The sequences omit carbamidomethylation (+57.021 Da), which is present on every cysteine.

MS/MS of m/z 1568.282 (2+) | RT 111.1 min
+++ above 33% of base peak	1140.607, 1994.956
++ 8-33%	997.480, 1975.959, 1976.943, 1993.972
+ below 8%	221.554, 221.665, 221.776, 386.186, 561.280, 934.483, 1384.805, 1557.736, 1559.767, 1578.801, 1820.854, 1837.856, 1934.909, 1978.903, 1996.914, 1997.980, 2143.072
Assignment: TSQEVFVMAPHSKDPSIQGFCGIVEIMK
Match confidence: 60%
Explained peaks: 1557.736 (b14), 1559.767 (prec-NH3(2+)), 1578.801 (y14), 1837.856 (b17-NH3), 2143.072 (y19)

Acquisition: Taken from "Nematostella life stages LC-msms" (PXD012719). The biological source of the sample is Nematostella vectensis. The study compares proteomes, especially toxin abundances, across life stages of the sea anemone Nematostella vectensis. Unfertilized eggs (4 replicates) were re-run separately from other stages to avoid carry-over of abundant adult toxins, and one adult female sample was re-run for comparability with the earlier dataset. Proteins were subjected to digestion with trypsin. Acquisition details: instrument Q Exactive, fragmentation HCD.